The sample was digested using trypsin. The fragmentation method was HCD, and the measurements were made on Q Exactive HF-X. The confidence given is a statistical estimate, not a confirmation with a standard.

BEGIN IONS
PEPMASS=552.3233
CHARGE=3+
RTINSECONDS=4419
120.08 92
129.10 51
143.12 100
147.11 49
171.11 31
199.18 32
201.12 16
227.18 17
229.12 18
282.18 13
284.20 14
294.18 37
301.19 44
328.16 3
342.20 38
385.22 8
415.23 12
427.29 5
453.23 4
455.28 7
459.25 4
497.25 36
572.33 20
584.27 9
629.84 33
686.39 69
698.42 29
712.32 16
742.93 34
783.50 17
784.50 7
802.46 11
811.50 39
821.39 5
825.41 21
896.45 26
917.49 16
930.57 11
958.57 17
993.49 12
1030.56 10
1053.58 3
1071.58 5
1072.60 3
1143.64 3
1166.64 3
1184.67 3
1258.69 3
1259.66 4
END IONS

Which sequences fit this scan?
GLILDLLDKMKNPGK (confident)

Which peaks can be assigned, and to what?
147.11 is y1, 301.19 is y3, 415.23 is y4, 802.46 is y7, 917.49 is y8, 459.25 is y8^2, 1030.56 is y9, 572.33 is y10^2, 1258.69 is y11, 629.84 is y11^2, 686.39 is y12^2, 742.93 is y13^2, 171.11 is b2, 284.20 is b3, 129.10 is y1-H2O, 143.12 is a2, 199.18 is internal LI-CO, 201.12 is internal LD-CO, 227.18 is internal LI, 229.12 is internal LD, 342.20 is internal ILD, 455.28 is internal LILD

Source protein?
Mitogen-activated protein kinase kinase kinase kinase 1 (Map4k1, P70218), residues 282 to 296.

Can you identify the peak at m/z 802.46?
m/z 802.46: y7, the last 7 residues (KMKNPGK), charge 1+.

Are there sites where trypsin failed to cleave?
The count is 2, after K9 and K11.